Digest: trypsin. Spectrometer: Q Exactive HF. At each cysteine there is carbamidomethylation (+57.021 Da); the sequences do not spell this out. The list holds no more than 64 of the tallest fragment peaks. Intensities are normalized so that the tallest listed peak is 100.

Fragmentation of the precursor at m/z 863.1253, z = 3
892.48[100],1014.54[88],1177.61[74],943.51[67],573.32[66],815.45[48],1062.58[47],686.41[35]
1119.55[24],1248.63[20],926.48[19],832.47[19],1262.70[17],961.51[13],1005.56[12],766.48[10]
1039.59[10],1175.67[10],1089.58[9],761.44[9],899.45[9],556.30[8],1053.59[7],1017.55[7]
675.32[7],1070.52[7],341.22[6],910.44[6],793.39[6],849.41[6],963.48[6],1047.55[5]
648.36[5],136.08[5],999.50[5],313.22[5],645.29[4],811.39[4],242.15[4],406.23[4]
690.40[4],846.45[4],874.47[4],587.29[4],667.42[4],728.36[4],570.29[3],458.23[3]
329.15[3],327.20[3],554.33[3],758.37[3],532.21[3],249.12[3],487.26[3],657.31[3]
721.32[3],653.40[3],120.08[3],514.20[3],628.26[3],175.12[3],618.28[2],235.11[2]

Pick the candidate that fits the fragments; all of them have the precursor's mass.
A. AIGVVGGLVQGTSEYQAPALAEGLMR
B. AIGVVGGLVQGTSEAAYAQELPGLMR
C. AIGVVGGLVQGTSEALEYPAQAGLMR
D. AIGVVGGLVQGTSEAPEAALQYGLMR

AIGVVGGLVQGTSEAAYAQELPGLMR (B).

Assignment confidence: very high, 99%
Identified fragments: [(175.12, "y1"), (573.32, "y5"), (686.41, "y6"), (815.45, "y7"), (943.51, "y8"), (1014.54, "y9"), (1177.61, "y10"), (1248.63, "y11"), (242.15, "b3"), (341.22, "b4"), (554.33, "b7"), (667.42, "b8"), (766.48, "b9"), (556.30, "y5-NH3"), (926.48, "y8-NH3"), (313.22, "a4"), (235.11, "AY internal"), (327.20, "VGGL internal"), (329.15, "AQE internal"), (136.08, "Y immonium")]
Likely co-fragmented peptide: EFADSLGIPFLETSAK/2 at m/z 862.94, with y4 406.23, y6 648.36, y8 892.48, y9 1005.56, y10 1062.58, y11 1175.67, y12 1262.70